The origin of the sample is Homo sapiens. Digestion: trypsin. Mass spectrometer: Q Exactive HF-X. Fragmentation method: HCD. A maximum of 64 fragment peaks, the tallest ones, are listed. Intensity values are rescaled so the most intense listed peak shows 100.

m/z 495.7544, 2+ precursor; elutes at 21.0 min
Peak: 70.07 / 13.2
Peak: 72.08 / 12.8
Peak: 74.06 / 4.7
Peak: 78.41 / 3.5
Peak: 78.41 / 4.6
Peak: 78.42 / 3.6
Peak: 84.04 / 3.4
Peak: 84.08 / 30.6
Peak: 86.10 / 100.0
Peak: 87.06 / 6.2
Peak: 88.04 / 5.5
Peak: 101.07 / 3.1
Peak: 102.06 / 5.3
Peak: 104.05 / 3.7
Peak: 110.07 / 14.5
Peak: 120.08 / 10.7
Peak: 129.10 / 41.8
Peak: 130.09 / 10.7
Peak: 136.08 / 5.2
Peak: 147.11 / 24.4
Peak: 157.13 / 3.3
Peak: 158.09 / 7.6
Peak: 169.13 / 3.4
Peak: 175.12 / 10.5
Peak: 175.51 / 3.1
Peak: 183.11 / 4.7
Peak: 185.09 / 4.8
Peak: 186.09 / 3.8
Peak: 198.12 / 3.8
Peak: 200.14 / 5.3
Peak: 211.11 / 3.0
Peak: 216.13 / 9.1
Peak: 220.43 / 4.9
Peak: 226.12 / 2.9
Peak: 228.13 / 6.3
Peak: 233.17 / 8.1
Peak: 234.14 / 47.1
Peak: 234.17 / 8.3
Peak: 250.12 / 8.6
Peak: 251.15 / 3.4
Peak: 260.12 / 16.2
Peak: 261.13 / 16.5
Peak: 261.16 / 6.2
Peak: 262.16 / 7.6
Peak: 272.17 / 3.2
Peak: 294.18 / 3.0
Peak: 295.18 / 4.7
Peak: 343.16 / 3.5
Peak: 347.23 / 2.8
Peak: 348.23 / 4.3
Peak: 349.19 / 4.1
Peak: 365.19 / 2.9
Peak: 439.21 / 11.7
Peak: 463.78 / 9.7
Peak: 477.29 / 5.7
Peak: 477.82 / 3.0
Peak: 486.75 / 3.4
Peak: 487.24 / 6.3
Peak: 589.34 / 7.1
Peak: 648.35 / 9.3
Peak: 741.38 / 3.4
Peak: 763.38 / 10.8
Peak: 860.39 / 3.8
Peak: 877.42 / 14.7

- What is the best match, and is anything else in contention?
  INDIRECK
Match confidence: secure, 99%
Not ruled out: none

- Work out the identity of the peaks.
  - y1, 147.11
- y2, 250.12
- y5, 648.35
- y6, 763.38
- y7, 877.42
- y7^2, 439.21
- b2, 228.13
- b3, 343.16
- b6, 741.38
- y1-H2O, 129.10
- y1-NH3, 130.09
- y7-NH3, 860.39
- b2-NH3, 211.11
- a2, 200.14
- p-H2O^2, 486.75
- p-NH3^2, 487.24
- imm E-H2O, 84.04
- imm K-NH3, 84.08
- imm L/I, 86.10
- imm N, 87.06
- imm D, 88.04
- imm E, 102.06